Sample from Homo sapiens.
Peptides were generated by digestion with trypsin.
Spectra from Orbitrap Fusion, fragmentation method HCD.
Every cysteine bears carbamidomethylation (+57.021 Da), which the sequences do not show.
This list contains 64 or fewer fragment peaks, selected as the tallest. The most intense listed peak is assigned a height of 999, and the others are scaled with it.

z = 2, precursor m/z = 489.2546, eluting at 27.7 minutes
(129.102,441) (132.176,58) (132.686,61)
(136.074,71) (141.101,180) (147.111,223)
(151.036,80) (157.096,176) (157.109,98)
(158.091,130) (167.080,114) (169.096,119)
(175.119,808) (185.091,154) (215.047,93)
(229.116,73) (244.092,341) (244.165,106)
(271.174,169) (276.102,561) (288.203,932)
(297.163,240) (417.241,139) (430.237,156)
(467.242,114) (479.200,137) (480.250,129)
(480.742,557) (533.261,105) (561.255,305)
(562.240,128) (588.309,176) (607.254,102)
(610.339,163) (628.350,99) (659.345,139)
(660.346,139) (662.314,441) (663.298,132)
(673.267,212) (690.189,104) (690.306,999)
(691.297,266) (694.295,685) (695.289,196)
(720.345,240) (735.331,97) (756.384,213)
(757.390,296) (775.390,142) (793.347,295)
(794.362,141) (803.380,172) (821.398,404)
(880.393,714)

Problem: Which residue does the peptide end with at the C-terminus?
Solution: Residue: arginine (R).

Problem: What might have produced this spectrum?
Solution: RTSSEELR - 99%

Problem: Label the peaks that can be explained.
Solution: 175.119 y1; 288.203 y2; 417.241 y3; 720.345 y6; 821.398 y7; 561.255 b5; 690.306 b6; 803.380 b7; 157.109 y1-H2O; 158.091 y1-NH3; 271.174 y2-NH3; 673.267 b6-NH3; 533.261 a5; 775.390 a7; 480.250 precursor-H2O(2+); 480.742 precursor-NH3(2+)